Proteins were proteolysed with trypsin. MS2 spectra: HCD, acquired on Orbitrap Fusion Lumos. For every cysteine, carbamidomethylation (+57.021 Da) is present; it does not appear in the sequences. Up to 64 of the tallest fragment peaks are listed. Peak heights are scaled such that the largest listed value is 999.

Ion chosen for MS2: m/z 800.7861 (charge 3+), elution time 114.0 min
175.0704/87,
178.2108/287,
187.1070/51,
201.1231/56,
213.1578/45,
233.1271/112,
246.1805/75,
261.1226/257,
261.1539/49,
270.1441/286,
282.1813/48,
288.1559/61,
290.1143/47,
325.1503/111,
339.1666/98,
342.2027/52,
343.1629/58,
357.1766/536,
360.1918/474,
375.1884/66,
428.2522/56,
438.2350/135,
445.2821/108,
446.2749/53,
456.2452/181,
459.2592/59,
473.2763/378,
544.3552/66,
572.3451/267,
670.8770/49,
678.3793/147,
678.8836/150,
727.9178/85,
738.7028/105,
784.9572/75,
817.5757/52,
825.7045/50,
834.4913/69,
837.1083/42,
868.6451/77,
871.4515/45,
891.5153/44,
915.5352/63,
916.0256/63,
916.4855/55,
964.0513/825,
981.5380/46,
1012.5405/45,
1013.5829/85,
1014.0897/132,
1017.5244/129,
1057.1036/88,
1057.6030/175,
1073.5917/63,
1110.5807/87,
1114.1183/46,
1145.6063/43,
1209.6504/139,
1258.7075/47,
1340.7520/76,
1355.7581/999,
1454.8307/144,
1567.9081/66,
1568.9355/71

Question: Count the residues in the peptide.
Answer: It contains 22 residues.

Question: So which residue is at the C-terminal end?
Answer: Lysine, i.e. K.

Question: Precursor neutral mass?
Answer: 2399.336 Da. Working: subtract the proton mass 1.00728 from the m/z, then multiply by 3.

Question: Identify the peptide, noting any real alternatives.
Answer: SSLSVPYVIVPLKTGQQEVEVK
P(correct): 0.99

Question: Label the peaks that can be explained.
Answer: 1355.76 is y(12), 964.05 is y(17)^2+, 357.18 is b(4)-18, 360.19 is internal VPY, 473.28 is internal PYVI, 270.14 is b(3)-18, 572.35 is internal PYVIV, 261.12 is internal PY, 456.25 is b(5)-18, 1057.60 is y(19)^2+ 13C, 678.88 is y(12)^2+ 13C, 678.38 is y(12)^2+, 1454.83 is y(13), 1014.09 is b(19)^2+ 13C, 1017.52 is y(9), 233.13 is internal PY-28, 1057.10 is y(19)^2+, 175.07 is b(2), 1013.58 is b(19)^2+, 727.92 is y(13)^2+, 246.18 is y(2), 1567.91 is y(14), 375.19 is b(4), 915.54 is y(16)^2+, 288.16 is b(3), 459.26 is internal VPYV, 201.12 is internal SL, 916.49 is y(8), 187.11 is internal SV, 1258.71 is y(11), 1145.61 is y(10)

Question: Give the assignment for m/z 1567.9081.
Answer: m/z 1567.9081 is labelled y(14), which refers to the last 14 residues (IVPLKTGQQEVEVK), charge 1+.

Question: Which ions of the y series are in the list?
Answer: y2, y8, y9, y10, y11, y12, y13, y14, y16, y17 and y19.

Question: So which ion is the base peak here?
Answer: The peak at m/z 1355.7581 is the ion y(12), which here means the last 12 residues (PLKTGQQEVEVK), charge 1+.